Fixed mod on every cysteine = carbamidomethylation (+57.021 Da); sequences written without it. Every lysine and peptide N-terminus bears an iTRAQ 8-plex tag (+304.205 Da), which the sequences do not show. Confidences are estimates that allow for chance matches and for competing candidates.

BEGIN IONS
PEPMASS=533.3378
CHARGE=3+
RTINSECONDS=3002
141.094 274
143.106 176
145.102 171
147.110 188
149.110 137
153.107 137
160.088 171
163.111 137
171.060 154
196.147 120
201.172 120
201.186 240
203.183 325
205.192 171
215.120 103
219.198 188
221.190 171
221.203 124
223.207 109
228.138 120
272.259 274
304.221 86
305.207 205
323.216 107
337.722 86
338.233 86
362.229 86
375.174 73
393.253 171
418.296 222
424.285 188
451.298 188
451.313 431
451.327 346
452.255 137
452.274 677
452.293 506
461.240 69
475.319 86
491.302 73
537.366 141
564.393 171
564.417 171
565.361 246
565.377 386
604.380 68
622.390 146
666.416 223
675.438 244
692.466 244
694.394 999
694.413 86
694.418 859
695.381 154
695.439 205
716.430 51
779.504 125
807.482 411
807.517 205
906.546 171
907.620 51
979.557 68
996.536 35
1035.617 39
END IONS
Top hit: FLELVQLK
Confidence: 99%
Precursor mass error: -9.3 ppm; Bond coverage: 7 of 7; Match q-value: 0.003; Protein match: Phosphoinositide 3-kinase regulatory subunit 4 (Pik3r4, Q8VD65); Taxon: Mus musculus; Neutral mass: 1596.992 Da; Order taken from the database: none
Assigned peaks:
| m/z | ion |
|---|---|
| 305.207 | whole tag |
| 424.285 | a1 |
| 451.313 | y1 |
| 452.274 | b1 |
| 537.366 | a2 |
| 564.393 | y2 |
| 565.361 | b2 |
| 666.416 | a3 |
| 675.438 | y3-17 |
| 692.466 | y3 |
| 694.413 | b3 |
| 807.482 | b4 |
| 906.546 | b5 |

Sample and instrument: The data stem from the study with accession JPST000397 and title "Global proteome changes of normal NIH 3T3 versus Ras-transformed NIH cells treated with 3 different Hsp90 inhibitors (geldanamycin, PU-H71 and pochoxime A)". This one is from Mus musculus. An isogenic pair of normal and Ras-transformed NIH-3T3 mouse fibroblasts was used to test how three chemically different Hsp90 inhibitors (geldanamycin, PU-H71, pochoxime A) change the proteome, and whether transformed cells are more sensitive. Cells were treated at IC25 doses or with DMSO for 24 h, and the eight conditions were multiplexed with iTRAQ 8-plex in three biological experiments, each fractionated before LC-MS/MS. Recorded for this sample: material: cultured fibroblast cells; time: 24 h treatment; medium: DMEM with 10% fetal bovine serum; mixed in run: normal NIH-3T3 and Ras-transformed NIH-3T3 cells treated with vehicle (DMSO), geldanamycin, PU-H71 or pochoxime A. For digestion, trypsin was used. The mass spectrometer was TripleTOF 5600.